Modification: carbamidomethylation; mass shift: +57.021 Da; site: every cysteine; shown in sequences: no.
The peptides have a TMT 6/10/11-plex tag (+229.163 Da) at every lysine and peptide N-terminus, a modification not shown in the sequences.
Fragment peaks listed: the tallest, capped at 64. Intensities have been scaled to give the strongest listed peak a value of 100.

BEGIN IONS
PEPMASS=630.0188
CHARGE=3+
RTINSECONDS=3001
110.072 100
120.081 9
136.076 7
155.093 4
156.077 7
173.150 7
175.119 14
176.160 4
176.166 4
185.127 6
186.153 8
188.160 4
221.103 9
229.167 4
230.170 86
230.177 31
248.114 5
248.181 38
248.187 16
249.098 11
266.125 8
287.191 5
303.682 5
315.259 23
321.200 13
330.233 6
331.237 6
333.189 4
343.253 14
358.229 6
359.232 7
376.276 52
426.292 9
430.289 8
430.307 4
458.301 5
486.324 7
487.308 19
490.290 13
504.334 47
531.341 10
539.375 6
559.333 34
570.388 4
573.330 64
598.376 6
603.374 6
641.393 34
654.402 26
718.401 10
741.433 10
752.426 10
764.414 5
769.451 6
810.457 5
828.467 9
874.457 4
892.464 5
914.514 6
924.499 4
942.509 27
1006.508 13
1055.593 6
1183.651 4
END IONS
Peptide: IM(ox)LDSSNLQHQK
How sure: 99%
Modified residues: oxidation on M2; Calculated mass: 1887.0290 Da; Precursor error: +3.0 ppm; Share of listed intensity explained: 59%; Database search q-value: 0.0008; Protein: Exosome complex exonuclease RRP44 (DIS3, Q9Y2L1); Protein positions: 911-922; Stretches of unproven order: none
Annotation: 376.28 [y1] | 504.33 [y2] | 641.39 [y3] | 321.20 [y3²⁺] | 769.45 [y4] | 343.25 [b1] | 490.29 [b2] | 603.37 [b3] | 718.40 [b4] | 892.46 [b6] | 1006.51 [b7] | 486.32 [y2-H2O] | 487.31 [y2-NH3] | 752.43 [y4-NH3] | 426.29 [b2-CH4SO] | 539.38 [b3-CH4SO] | 654.40 [b4-CH4SO] | 741.43 [b5-CH4SO] | 828.47 [b6-CH4SO] | 874.46 [b6-H2O] | 942.51 [b7-CH4SO] | 1055.59 [b8-CH4SO] | 1183.65 [b9-CH4SO] | 315.26 [a1] | 110.07 [imm. H] | 230.17 [intact tag]

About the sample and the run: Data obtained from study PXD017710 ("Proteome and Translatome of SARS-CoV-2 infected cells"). The sample analysed here came from Homo sapiens. Sample details: run type: fraction series; material: cells; fraction: 8. For digestion, trypsin was used. The spectra come from Q Exactive HF, and fragmentation was by HCD.